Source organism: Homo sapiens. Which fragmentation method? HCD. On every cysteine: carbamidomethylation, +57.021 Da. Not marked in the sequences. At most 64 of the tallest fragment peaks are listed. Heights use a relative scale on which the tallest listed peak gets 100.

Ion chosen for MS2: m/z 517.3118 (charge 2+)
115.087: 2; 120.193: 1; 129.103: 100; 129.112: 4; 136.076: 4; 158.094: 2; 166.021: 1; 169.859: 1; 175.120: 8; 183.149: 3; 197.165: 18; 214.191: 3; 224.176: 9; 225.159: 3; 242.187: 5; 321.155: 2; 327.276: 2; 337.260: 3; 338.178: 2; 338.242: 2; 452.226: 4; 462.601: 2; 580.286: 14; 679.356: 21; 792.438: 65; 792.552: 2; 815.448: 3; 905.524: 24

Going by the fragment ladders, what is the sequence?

Precursor m/z = 517.3118, charge = 2+, neutral mass = 1032.609 Da.

The y series is read from the C-terminus and starts from water plus a proton (19.018):
y1 175.120: +156.102 = R
y3 452.226: +277.106 = a gap that fits N + Y (order open)
y4 580.286: +128.060 = Q
y5 679.356: +99.070 = V
y6 792.438: +113.082 = L/I
y7 905.524: +113.086 = L/I
MH+ minus the last y ion: 128.09 = K

Partial sequence: KLLVQ[gap 277.106]R. Any L could be I.

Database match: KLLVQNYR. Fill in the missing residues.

277.106 = NY (calculated 277.106)
Peptide mass: 1032.608 Da (calculated).

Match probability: 99%
Peak identities: 136.08 Y immonium | 158.09 y1-NH3 | 175.12 y1 | 214.19 a2 | 224.18 b2-H2O | 225.16 b2-NH3 | 242.19 b2 | 321.16 y2-NH3 | 327.28 a3 | 337.26 b3-H2O | 338.24 b3-NH3 | 452.23 y3 | 580.29 y4 | 679.36 y5 | 792.44 y6 | 905.52 y7